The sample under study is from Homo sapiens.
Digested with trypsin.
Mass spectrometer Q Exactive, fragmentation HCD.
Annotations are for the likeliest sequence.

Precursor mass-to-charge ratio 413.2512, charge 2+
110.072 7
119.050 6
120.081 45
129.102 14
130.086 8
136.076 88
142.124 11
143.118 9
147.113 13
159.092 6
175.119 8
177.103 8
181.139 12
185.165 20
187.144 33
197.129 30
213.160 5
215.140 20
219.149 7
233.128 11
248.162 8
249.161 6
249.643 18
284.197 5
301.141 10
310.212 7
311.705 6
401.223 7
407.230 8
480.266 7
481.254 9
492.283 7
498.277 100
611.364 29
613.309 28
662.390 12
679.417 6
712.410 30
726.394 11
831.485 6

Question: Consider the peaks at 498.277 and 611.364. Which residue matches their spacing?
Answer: The gap amounts to 113.087; the matching residue is leucine or isoleucine (L/I) at residue mass 113.084.

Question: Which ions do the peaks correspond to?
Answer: 181.139 y(1), 401.223 y(3), 498.277 y(4), 249.643 y(4) 2+, 611.364 y(5), 712.410 y(6), 215.140 b(2), 480.266 y(4)-H2O, 481.254 y(4)-NH3, 197.129 b(2)-H2O, 310.212 b(3)-H2O, 187.144 a(2), 136.076 immonium Y

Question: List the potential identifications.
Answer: ITIPYGR(+6.02)
Estimated confidence: 0.99
Other possibilities: nothing close

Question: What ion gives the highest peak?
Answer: Ion y(4) is the peak at m/z 498.277: the last 4 residues (PYGR), charge 1+.

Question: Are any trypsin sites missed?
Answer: No missed cleavages.

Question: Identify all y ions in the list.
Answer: y1, y3, y4, y5 and y6.